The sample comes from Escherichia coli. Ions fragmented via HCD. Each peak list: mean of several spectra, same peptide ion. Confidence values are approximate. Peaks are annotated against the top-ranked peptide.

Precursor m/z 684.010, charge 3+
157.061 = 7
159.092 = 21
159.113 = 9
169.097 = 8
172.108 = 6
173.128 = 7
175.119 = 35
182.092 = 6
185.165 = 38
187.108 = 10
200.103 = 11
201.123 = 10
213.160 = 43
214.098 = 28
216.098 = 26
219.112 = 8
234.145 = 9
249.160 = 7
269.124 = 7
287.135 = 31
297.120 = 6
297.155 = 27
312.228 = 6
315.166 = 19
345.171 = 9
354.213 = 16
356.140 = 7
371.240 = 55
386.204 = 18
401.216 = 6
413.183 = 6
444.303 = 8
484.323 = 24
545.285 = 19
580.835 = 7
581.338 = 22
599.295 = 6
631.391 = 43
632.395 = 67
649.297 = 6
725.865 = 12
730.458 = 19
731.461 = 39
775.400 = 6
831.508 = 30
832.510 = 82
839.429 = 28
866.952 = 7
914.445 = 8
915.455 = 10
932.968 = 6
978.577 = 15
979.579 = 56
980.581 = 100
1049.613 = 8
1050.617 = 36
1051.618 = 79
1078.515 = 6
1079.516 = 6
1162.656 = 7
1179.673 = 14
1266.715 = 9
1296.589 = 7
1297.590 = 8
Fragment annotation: 159.092 = imm W; 175.119 = y1; 345.171 = a2; 444.303 = y3; 545.285 = y10^2+; 725.865 = y13^2+; 775.400 = y14^2+; 839.429 = y16^2+
Peptide: WWGAVFVDSGEAVSDIRR
Probability correct: 90%
Could also be: none close
Chemical formula: C93H136N26O27
Theoretical neutral mass: 2049.0068 Da
Explained intensity: 11%
Protein match: Translocation and assembly module subunit TamA (tamA, P0ADE4)
Location: 514-531
Organism: Escherichia coli
Residues the ladder does not order: G3-A4, F6-D8, S9-D15, I16-R17